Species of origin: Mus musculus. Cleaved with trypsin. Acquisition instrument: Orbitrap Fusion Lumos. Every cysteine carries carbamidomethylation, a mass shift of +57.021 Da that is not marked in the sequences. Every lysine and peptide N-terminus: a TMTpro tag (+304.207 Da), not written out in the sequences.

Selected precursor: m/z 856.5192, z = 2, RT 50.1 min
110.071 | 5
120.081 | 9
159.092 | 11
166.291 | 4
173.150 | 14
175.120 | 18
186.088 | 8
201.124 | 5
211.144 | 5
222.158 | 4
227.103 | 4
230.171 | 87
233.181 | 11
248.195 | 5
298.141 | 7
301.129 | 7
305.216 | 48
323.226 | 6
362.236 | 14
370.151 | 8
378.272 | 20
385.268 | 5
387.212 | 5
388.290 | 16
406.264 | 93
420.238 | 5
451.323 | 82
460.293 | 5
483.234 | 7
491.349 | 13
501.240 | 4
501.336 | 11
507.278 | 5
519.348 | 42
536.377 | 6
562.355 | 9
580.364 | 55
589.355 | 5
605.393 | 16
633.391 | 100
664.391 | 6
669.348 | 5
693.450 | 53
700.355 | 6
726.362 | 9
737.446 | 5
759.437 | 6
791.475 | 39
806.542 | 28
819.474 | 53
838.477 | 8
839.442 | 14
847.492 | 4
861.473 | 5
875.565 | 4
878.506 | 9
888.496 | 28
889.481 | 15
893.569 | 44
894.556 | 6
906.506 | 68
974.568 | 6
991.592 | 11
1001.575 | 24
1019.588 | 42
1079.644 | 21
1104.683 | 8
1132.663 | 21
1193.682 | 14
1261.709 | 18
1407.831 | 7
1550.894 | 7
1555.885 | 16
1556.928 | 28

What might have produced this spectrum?
TINWSLLEK
ID confidence: 0.99

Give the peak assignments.
immonium W at 159.092, SL internal at 201.124, NW internal at 301.129, tag ion at 305.216, a1 at 378.272, b1 at 406.264, y1 at 451.323, a2 at 491.349, b2-H2O at 501.336, b2 at 519.348, y2-H2O at 562.355, y2 at 580.364, a3 at 605.393, b3 at 633.391, y3 at 693.450, a4 at 791.475, y4 at 806.542, b4 at 819.474, y5-H2O at 875.565, a5 at 878.506, b5-H2O at 888.496, b5-NH3 at 889.481, y5 at 893.569, b5 at 906.506, a6 at 991.592, b6-H2O at 1001.575, b6 at 1019.588, y6 at 1079.644, a7 at 1104.683, b7 at 1132.663, y7 at 1193.682, b8 at 1261.709

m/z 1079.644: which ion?
The ion at m/z 1079.644 is y6, corresponding to the last 6 residues (WSLLEK), charge 1+.

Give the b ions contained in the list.
b1, b2, b3, b4, b5, b6, b7 and b8.

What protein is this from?
Protein kinase C delta type (Prkcd, P28867), residues 603 to 611.

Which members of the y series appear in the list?
y1, y2, y3, y4, y5, y6 and y7.